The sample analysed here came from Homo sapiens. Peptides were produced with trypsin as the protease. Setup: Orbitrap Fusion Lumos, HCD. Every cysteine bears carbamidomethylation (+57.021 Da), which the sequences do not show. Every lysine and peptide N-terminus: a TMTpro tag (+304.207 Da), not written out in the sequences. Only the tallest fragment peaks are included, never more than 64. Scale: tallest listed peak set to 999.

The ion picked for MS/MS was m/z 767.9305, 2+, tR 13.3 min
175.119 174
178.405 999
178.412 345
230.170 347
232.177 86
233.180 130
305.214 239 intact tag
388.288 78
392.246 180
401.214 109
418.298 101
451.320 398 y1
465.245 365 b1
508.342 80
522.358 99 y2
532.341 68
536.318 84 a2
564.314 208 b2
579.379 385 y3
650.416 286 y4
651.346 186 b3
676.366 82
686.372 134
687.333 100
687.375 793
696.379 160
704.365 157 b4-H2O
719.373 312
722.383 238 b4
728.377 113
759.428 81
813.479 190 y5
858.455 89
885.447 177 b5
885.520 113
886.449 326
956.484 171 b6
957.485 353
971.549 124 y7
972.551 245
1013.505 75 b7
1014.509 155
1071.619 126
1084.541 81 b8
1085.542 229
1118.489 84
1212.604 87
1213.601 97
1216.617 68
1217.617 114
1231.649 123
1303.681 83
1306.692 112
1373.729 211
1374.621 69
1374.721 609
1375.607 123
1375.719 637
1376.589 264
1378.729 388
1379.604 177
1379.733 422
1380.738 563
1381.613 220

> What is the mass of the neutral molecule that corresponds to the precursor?
1533.846 Da, obtained as 2 × (m/z − 1.00728).

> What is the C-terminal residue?
Lysine [K].

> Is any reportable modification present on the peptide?
No, none to report.

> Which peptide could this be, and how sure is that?
CVSAYAGAK 99%

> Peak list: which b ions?
b1, b2, b3, b4, b5, b6, b7 and b8.

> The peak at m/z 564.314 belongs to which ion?
You are looking at b2 at m/z 564.314, which corresponds to the first 2 residues (CV), charge 1+.

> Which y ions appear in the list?
y1, y2, y3, y4, y5 and y7.

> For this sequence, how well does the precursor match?
Theoretical m/z 767.9308; mass error -0.4 ppm.